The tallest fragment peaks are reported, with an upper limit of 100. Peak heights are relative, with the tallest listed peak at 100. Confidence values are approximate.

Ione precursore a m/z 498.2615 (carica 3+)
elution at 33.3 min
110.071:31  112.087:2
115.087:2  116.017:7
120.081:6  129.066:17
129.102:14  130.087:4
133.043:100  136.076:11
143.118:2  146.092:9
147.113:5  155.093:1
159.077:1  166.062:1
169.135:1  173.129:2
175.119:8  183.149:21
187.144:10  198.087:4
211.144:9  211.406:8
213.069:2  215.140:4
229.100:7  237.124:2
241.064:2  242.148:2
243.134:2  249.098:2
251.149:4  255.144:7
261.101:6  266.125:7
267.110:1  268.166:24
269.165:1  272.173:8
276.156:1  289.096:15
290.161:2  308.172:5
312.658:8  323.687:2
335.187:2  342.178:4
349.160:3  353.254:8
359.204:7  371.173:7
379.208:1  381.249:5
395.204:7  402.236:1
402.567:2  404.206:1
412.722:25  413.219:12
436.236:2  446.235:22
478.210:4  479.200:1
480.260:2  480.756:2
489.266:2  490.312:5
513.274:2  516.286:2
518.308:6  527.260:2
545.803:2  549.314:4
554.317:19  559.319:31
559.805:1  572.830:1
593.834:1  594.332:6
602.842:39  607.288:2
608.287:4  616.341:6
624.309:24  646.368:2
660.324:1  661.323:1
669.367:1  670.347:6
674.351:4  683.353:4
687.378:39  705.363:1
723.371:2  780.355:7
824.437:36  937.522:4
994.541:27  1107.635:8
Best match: GAC[+57.0215]PLGLHQLSSPR, 99%
PTMs: carbamidomethylation on C3
Calculated mass: 1491.7616 Da
Intensity explained: 70%
Bonds covered: 12 of 13
Organism: Homo sapiens
Measured neutral mass: 1491.763 Da
Stretches of unproven order: G1-A2
Explained peaks:
175.119  y1
272.173  y2
359.204  y3
446.235  y4
559.319  y5
687.378  y6
824.437  y7
412.722  y7^2
937.522  y8
994.541  y9
1107.635  y10
554.317  y10^2
602.842  y11^2
129.066  b2
289.096  b3
255.144  y2-17
342.178  y3-17
669.367  y6-18
670.347  y6-17
335.187  y6-18^2
404.206  y7-17^2
489.266  y9-17^2
545.803  y10-17^2
593.834  y11-18^2
594.332  y11-17^2
674.351  y12-17^2
261.101  a3
183.149  internal PL-28
211.144  internal PL
242.148  internal QL
251.149  internal LH
266.125  internal HQ
268.166  internal PLG
308.172  internal GLH
371.173  internal C[+57.0215]PL
379.208  internal LHQ
381.249  internal PLGL
518.308  internal PLGLH
646.368  internal PLGLHQ
110.071  immonium H
112.087  immonium R-17
133.043  immonium C(cam)

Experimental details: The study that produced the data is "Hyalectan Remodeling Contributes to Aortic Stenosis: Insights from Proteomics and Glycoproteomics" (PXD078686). The origin of the sample is Homo sapiens. The proteins had been digested by trypsin. The measurements used Q Exactive HF as the mass spectrometer and HCD for fragmentation.